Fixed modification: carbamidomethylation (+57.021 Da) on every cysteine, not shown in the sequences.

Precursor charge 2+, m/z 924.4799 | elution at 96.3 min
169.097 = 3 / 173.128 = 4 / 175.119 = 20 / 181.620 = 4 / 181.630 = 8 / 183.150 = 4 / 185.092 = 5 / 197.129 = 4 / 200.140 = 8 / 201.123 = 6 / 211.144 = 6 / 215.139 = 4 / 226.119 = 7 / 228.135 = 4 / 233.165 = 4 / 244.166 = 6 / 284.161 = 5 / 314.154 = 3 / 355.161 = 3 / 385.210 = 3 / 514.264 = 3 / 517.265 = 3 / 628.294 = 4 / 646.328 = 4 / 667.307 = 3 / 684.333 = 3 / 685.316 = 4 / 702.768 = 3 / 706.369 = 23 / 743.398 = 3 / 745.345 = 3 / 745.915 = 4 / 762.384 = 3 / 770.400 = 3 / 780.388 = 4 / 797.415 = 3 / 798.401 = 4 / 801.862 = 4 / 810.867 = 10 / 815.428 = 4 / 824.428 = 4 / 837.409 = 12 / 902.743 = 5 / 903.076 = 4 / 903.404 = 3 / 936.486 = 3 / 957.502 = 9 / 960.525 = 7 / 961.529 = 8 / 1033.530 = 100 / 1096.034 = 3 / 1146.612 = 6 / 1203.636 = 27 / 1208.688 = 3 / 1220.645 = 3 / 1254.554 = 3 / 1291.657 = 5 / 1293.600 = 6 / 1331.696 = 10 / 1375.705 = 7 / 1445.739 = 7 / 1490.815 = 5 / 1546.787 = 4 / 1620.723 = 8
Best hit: TSITNQGLPVMPTFWR
Match probability: 98%
Mods: none; Share of listed intensity explained: 59%; Cleavages seen: 10 of 15; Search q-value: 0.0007; Protein match: Myb-binding protein 1A isoform X3 (Mybbp1a, A0A9J7GDD4); Position in protein: 377-392; Species: Cricetulus griseus; Observed mass: 1846.945 Da; Peptide ends: one end was not made by the enzyme
Peak annotations: 173.128: SI-CO internal | 175.119: y1 | 183.150: LP-CO internal | 197.129: PV internal | 201.123: SI internal | 211.144: LP internal | 215.139: IT internal | 284.161: b3-H2O | 385.210: b4-H2O | 517.265: b5 | 628.294: b6-NH3 | 684.333: b7-H2O | 685.316: b7-NH3 | 706.369: y5 | 797.415: b8-H2O | 798.401: b8-NH3 | 815.428: b8 | 837.409: y6 | 936.486: y7 | 1033.530: y8 | 1146.612: y9 | 1203.636: y10 | 1331.696: y11 | 1445.739: y12 | 1546.787: y13

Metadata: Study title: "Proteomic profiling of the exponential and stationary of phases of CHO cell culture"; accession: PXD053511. The sample comes from Cricetulus griseus. Sample conditions: strain: CHO-K1GS (non-antibody producing); material: cell pellet; medium: CD FortiCHO with 4 mM L-glutamine; treatment: cycloheximide before harvest; dose: 100 µg/ml for 5 min; time: 96 h (exponential phase). Peptides were produced with trypsin as the protease. Setup: Orbitrap Eclipse, HCD.